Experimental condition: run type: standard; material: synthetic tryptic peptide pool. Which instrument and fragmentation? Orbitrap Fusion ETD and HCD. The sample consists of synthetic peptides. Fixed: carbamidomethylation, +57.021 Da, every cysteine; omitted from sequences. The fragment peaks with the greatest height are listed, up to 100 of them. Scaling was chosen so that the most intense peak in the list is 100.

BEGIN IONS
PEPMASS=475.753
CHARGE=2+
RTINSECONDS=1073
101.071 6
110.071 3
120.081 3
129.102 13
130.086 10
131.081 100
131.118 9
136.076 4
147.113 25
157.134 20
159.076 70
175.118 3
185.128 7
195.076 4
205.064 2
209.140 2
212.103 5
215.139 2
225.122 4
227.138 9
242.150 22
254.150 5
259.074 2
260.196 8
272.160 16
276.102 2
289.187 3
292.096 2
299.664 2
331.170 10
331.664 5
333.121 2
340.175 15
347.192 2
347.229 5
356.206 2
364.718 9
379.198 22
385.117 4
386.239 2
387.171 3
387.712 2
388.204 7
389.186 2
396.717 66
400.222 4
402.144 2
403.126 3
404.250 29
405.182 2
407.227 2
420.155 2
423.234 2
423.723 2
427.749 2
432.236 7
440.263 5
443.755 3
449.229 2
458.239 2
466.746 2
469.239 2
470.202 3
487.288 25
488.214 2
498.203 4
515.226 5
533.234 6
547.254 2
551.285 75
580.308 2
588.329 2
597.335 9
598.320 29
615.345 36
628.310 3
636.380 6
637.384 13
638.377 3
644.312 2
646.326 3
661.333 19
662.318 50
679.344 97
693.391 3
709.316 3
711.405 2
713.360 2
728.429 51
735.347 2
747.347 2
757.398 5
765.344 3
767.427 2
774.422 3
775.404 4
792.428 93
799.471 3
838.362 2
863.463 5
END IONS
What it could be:
#1 SALQM[Oxidation]GSIK [0.99]
Mods: oxidation on M5
Elemental formula: C39H71N11O14S
Calculated mass: 949.4903 Da
Bond coverage: 8 of 8
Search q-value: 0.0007
Peptide ends: one end was not made by the enzyme
Residues the ladder does not order: none
Peak labels:
| m/z | ion |
|---|---|
| 147.113 | y1 |
| 260.196 | y2 |
| 347.229 | y3 |
| 404.250 | y4 |
| 551.285 | y5 |
| 679.344 | y6 |
| 340.175 | y6²⁺ |
| 792.428 | y7 |
| 396.717 | y7²⁺ |
| 863.463 | y8 |
| 432.236 | y8²⁺ |
| 159.076 | b2 |
| 272.160 | b3 |
| 400.222 | b4 |
| 547.254 | b5 |
| 129.102 | y1-H2O |
| 130.086 | y1-NH3 |
| 386.239 | y4-H2O |
| 487.288 | y5-CH4SO |
| 615.345 | y6-CH4SO |
| 661.333 | y6-H2O |
| 662.318 | y6-NH3 |
| 331.170 | y6-H2O²⁺ |
| 331.664 | y6-NH3²⁺ |
| 728.429 | y7-CH4SO |
| 774.422 | y7-H2O |
| 775.404 | y7-NH3 |
| 364.718 | y7-CH4SO²⁺ |
| 387.712 | y7-H2O²⁺ |
| 388.204 | y7-NH3²⁺ |
| 799.471 | y8-CH4SO |
| 423.234 | y8-H2O²⁺ |
| 423.723 | y8-NH3²⁺ |
| 254.150 | b3-H2O |
| 131.081 | a2 |
| 443.755 | p-CH4SO²⁺ |
| 466.746 | p-H2O²⁺ |
| 157.134 | int AL-CO |
| 185.128 | int AL |
| 205.064 | int M[Oxidation]G |
| 242.150 | int LQ |
| 276.102 | int QM[Oxidation] |
| 292.096 | int M[Oxidation]GS |
| 333.121 | int QM[Oxidation]G |
| 389.186 | int LQM[Oxidation] |
| 405.182 | int M[Oxidation]GSI |
| 420.155 | int QM[Oxidation]GS |
| 101.071 | immonium Q |